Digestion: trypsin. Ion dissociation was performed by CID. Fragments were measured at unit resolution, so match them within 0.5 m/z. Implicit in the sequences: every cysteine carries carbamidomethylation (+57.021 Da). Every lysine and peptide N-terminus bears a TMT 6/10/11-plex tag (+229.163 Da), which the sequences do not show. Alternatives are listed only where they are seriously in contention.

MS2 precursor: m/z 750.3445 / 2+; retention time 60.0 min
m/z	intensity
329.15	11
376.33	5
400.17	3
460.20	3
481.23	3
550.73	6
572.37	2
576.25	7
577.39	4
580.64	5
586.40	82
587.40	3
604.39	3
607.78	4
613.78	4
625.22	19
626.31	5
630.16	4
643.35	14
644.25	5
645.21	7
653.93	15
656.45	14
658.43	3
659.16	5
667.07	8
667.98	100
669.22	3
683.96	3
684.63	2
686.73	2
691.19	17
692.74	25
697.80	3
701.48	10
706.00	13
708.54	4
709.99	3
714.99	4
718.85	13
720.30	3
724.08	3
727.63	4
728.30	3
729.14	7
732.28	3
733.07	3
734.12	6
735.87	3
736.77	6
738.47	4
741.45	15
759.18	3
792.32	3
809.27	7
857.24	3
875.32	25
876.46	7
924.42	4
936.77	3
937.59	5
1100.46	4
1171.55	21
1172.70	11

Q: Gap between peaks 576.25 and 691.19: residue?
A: The separation is 114.94, consistent with aspartate (D) at residue mass 115.03.

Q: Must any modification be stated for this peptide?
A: None to report.

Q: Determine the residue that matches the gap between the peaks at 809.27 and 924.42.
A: The peaks are 115.15 apart, matching aspartate (D) with residue mass 115.03.

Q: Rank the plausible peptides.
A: CWDPSPQAYF (prob. 99%)

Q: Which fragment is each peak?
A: 329.15 is y2; 400.17 is y3; 625.22 is y5; 809.27 is y7; 924.42 is y8; 576.25 is b2; 691.19 is b3; 875.32 is b5; 1100.46 is b7; 1171.55 is b8; 792.32 is y7-17; 857.24 is b5-18; 741.45 is parent-18^2; 626.31 is y5+i; 876.46 is b5+i; 1172.70 is b8+i

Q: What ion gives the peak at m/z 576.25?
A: The peak at m/z 576.25 belongs to b2, i.e. the first 2 residues (CW), charge 1+.

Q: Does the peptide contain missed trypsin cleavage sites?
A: There are none.

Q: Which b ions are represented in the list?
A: b2, b3, b5, b7 and b8.

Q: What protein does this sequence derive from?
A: Segment polarity protein dishevelled homolog DVL-2 (DVL2, O14641), residues 354 to 363.